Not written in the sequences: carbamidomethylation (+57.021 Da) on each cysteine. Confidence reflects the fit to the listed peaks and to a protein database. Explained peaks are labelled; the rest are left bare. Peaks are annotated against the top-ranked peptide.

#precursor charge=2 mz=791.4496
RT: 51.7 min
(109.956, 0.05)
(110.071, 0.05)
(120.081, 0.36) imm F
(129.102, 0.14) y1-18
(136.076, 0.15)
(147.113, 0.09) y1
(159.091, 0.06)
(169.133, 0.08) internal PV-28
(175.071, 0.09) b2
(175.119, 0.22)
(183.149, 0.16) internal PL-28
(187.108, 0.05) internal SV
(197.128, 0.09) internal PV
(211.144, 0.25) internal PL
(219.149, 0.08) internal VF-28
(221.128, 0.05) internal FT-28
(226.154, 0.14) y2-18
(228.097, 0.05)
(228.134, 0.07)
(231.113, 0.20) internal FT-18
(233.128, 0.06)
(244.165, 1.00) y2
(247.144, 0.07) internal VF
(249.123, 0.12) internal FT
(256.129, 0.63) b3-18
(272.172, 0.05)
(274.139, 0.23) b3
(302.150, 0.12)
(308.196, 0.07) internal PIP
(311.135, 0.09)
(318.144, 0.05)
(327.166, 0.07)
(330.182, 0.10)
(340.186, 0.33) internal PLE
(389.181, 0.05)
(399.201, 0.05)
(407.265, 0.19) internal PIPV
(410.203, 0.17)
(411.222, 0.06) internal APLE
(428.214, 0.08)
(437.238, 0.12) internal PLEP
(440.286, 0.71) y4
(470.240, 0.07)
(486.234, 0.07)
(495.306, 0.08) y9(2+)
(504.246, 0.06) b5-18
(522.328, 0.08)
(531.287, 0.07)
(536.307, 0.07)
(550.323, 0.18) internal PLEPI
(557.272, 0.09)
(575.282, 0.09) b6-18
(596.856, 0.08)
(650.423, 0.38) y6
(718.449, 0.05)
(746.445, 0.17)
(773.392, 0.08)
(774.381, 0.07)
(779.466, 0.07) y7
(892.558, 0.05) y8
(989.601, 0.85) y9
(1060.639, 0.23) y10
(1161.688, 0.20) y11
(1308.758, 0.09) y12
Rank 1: SSVFTAPLEPIPVPK, probability 99%
Chemical formula: C75H120N16O21
Theoretical neutral mass: 1580.8814 Da
Bonds covered: 11 of 14
Precursor neutral mass: 1580.885 Da
Residues the ladder does not order: P10-I11, P12-V13

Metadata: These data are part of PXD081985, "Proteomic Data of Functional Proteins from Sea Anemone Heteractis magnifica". Experimental condition: organism: Heteractis magnifica; material: tentacle tissue. enzyme=trypsin. The spectra come from Q Exactive, and fragmentation was by HCD.